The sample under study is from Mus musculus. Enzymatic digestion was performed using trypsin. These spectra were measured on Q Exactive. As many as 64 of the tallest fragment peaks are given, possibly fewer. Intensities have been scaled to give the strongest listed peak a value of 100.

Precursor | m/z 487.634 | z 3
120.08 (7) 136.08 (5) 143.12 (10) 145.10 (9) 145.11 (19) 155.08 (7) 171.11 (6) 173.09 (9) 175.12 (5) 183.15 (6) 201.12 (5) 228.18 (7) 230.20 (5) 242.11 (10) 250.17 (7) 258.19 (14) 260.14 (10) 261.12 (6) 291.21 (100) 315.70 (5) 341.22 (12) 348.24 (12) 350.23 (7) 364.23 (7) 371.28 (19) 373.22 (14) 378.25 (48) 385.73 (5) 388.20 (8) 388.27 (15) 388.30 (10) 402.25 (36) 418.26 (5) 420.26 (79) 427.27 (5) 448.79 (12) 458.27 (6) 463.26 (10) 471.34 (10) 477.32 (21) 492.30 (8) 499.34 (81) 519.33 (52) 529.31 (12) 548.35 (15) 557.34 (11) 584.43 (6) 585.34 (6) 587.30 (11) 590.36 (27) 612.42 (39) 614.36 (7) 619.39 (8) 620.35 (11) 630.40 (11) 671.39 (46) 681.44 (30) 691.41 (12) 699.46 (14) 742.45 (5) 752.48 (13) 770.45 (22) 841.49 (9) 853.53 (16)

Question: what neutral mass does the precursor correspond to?
Computed: 1459.880 Da. Method: (m/z − 1.00728) × 3.

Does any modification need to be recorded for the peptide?
Yes, this peptide has an iTRAQ 4-plex tag on the N-terminus and an iTRAQ 4-plex tag on K11.

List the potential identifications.
(itraq4)-LLQLSATAVEK(itraq4) (confidence 99%)

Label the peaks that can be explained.
291.21 [y_1], 420.26 [y_2], 519.33 [y_3], 590.36 [y_4], 691.41 [y_5], 258.19 [b_1], 371.28 [b_2], 499.34 [b_3], 612.42 [b_4], 699.46 [b_5], 402.25 [y_2-H2O], 681.44 [b_5-H2O], 752.48 [b_6-H2O], 853.53 [b_7-H2O], 230.20 [a_1], 471.34 [a_3], 584.43 [a_4], 143.12 [internal AV-CO], 145.10 [internal AT-CO], 155.08 [internal AT-H2O], 171.11 [internal AV], 173.09 [internal AT], 201.12 [internal LS], 145.11 [intact tag]